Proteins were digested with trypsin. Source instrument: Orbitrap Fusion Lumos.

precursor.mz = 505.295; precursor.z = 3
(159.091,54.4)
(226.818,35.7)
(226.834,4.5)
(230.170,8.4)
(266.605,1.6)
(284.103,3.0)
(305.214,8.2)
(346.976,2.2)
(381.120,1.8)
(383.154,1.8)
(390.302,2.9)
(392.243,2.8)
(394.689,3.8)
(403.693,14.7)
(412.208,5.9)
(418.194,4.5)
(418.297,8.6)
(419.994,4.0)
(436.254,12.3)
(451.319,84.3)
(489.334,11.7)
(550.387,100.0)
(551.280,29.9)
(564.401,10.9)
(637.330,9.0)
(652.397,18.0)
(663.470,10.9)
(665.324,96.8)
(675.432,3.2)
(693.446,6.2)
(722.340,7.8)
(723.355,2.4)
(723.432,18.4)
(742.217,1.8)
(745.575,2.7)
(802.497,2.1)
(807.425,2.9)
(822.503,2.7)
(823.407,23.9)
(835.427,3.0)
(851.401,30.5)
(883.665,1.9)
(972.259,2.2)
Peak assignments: [(451.32, "y(1)"), (550.39, "y(2)"), (663.47, "y(3)"), (436.25, "b(1)"), (551.28, "b(2)"), (665.32, "b(3)"), (851.40, "b(4)"), (637.33, "a(3)"), (823.41, "a(4)"), (159.09, "imm. W"), (305.21, "tag ion")]
Ranked matches:
#1 [+304.2071]-MDNWIVK[+304.2071] - high, 99%
PTMs: a TMTpro tag on the N-terminus and a TMTpro tag on K7
Explained intensity: 69%
Cleavages seen: 6 of 6
Neutral mass: 1512.863 Da
Order not fixed by the main ion series: none
Apparently also in the isolation window: [+304.2071]-IAYAVELK[+304.2071] (3+, m/z 505.65): b(2) 489.33, y(2) 564.40, b(3) 652.40, y(3) 693.45, b(4) 723.43, b(5) 822.50